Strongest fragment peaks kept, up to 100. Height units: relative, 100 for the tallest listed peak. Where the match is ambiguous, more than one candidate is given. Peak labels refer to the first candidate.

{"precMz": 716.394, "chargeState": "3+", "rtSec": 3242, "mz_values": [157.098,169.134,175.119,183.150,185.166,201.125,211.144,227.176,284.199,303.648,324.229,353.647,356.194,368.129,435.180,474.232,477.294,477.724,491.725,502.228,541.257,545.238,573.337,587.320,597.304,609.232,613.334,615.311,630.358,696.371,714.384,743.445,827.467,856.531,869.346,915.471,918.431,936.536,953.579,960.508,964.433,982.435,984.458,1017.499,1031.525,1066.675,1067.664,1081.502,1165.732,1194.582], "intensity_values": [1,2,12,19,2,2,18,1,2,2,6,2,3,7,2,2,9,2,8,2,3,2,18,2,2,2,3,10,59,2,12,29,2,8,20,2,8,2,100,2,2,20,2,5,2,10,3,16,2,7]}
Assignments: 175.119 (y1), 183.150 (int(LP-CO)), 211.144 (int(LP)), 227.176 (int(LL)), 284.199 (int(LLG)), 324.229 (int(LPL)), 368.129 (b3), 477.294 (y9(2+)), 502.228 (int(PSGPY)), 545.238 (b6-CH4SO), 573.337 (y5), 609.232 (b6), 613.334 (y6-NH3), 615.311 (int(PSGPYL)), 630.358 (y6), 743.445 (y7), 856.531 (y8), 869.346 (b8), 918.431 (b9-CH4SO), 953.579 (y9), 964.433 (b9-H2O), 982.435 (b9), 1017.499 (b10-CH4SO), 1081.502 (b10), 1165.732 (y11), 1194.582 (b11)
Rank 1: YGM[Oxidation]PSGPYLVLPLLGPSTLR
Confidence: 99%
Calculated mass: 2146.1496 Da
Matched intensity: 84%
Backbone bonds with an ion: 11 of 19
Measured neutral mass: 2146.160 Da

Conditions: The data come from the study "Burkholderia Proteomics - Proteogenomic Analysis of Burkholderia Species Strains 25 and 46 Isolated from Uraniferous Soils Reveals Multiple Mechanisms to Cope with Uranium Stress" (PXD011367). The sample material stems from Burkholderia sp. H5.7(2011). Conditions of this sample: strain: SRS-46; genome: SAMN08567954; material: cells; treatment: untreated (no uranium); dose: 0 µM uranium; time: 1 day; medium: 4 M medium with 0.04% yeast extract. The peptides come from proteins digested with trypsin. The instrument was Q Exactive.